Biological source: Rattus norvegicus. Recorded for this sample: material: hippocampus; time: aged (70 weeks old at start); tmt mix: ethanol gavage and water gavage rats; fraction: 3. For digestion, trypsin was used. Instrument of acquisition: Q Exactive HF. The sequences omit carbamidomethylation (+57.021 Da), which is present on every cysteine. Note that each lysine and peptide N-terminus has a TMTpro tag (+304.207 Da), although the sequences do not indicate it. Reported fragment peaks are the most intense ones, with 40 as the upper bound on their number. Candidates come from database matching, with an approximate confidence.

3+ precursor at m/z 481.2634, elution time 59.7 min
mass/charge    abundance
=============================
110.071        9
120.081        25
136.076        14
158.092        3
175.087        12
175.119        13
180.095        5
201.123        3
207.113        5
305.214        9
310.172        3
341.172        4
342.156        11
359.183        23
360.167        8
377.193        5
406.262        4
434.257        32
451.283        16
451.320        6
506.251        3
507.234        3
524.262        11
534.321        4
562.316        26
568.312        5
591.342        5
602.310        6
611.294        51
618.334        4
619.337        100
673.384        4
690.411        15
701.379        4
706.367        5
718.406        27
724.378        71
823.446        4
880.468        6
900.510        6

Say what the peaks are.
ion	m/z
imm. F	120.081
y1-NH3+	158.092
y1+	175.119
int. LS	201.123
whole tag	305.214
y2-H2O+	359.183
y2-NH3+	360.167
y2+	377.193
a1+	406.262
b1+	434.257
y3-H2O+	506.251
y3-NH3+	507.234
y3+	524.262
a2+	534.321
b2+	562.316
a3+	591.342
b3-NH3+	602.310
y4+	611.294
b3+	619.337
a4+	690.411
b4-NH3+	701.379
y5-H2O+	706.367
b4+	718.406
y5+	724.378
y6+	823.446
y7+	880.468
b6-H2O+	900.510

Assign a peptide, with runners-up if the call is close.
* EQGVLSFW[Oxidation]R - 0.90

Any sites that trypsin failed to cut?
There are none.

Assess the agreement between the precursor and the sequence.
m/z calculated: 481.2635. Resulting error: -0.2 ppm.

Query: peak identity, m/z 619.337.
At m/z 619.337: b3+, corresponding to the first 3 residues (EQG), charge 1+.